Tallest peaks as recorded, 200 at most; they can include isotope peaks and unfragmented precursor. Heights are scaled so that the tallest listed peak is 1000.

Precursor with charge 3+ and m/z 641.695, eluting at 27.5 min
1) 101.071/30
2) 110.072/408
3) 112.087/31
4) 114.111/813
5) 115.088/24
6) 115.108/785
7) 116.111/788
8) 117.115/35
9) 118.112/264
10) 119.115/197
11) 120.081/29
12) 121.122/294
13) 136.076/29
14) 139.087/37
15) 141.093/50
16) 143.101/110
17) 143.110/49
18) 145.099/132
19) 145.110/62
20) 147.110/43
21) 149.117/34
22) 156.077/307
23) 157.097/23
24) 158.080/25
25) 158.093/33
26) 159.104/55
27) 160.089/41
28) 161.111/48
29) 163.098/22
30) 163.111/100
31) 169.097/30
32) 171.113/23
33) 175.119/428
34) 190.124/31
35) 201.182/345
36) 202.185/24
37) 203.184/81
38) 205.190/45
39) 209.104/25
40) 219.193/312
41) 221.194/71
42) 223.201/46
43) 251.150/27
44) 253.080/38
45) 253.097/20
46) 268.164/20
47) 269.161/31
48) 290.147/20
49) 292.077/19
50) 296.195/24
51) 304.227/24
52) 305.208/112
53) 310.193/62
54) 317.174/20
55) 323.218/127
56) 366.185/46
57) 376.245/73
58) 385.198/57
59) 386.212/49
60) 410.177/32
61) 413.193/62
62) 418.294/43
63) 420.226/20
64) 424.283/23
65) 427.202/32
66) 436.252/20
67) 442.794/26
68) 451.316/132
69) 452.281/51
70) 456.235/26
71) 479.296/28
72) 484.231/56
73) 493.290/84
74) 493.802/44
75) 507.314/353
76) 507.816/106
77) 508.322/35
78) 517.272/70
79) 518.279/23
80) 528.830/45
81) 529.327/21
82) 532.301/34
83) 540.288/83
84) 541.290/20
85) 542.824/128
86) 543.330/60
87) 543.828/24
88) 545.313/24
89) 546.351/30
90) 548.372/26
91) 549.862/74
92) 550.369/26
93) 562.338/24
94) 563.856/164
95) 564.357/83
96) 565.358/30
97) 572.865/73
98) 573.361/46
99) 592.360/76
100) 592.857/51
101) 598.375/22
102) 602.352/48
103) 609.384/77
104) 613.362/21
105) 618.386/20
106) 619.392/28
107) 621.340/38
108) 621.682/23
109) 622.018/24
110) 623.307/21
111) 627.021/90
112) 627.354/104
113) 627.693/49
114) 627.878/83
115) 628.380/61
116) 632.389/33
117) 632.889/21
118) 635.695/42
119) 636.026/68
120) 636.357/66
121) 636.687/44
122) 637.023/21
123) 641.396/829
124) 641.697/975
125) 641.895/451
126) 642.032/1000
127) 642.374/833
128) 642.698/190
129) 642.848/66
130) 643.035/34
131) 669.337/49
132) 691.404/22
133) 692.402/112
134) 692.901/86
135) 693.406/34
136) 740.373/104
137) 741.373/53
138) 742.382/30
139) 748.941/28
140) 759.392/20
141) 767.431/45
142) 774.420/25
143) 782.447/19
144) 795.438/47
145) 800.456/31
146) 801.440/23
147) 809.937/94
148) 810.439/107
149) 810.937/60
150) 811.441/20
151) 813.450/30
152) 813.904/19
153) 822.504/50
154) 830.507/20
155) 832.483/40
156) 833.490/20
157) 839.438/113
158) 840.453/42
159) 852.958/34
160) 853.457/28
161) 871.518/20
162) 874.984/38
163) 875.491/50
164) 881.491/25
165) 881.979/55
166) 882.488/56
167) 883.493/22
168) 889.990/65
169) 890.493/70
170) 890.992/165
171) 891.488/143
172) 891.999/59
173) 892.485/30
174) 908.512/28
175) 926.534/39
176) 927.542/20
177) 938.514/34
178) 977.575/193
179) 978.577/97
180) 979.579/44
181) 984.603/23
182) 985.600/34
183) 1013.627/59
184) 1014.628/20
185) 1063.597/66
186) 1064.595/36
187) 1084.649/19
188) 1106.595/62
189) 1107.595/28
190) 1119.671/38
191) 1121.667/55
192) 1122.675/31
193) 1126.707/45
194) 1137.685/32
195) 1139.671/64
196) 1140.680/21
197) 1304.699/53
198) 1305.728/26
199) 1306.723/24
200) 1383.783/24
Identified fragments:
  175.119 y1
  290.147 y2
  427.202 y3
  540.288 y4
  669.337 y5
  740.373 y6
  839.438 y7
  420.226 y7^2
  938.514 y8
  1106.595 y10
  1304.699 y12
  774.420 y14^2
  376.245 b1
  619.392 b3
  310.193 b3^2
  493.290 b7^2
  1084.649 b8
  542.824 b8^2
  592.360 b9^2
  627.878 b10^2
  1383.783 b11
  692.402 b11^2
  748.941 b12^2
  874.984 b14^2
  158.093 y1-17
  410.177 y3-17
  602.352 b3-17
  800.456 b5-17
  635.695 precursor-18^3
  636.026 precursor-17^3
  641.697 precursor^3
  268.164 internal PAV
  110.072 imm(H)
  112.087 imm(R-17)
  114.111 reporter
  115.108 reporter
  116.111 reporter
  117.115 reporter
  118.112 reporter
  119.115 reporter
  121.122 reporter
  541.290 y4 iso1
  543.330 b8^2 iso1
  543.828 b8^2 iso2
  592.857 b9^2 iso1
  628.380 b10^2 iso1
  636.357 precursor-17^3 iso1
  636.687 precursor-17^3 iso2
  637.023 precursor-17^3 iso3
  642.032 precursor^3 iso1
  692.901 b11^2 iso1
  693.406 b11^2 iso2
  741.373 y6 iso1
  742.382 y6 iso2
  875.491 b14^2 iso1
  1107.595 y10 iso1
Candidate: [iTRAQ8plex]-ASRPTPAVVAEIHDR
Chance of being right: 99%
PTMs: an iTRAQ 8-plex tag on the N-terminus; Calculated monoisotopic mass: 1922.0641 Da; Bond coverage: 11 of 14; Protein's organism: Penaeus vannamei; Observed mass: 1922.063 Da

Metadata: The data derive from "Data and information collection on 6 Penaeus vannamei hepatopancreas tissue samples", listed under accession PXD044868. The sample under study is from Penaeus vannamei. The sample: material: hepatopancreas; treatment: white spot syndrome virus infection; time: 12 h post infection. Proteins were proteolysed with trypsin. The measurements were made on Q Exactive HF.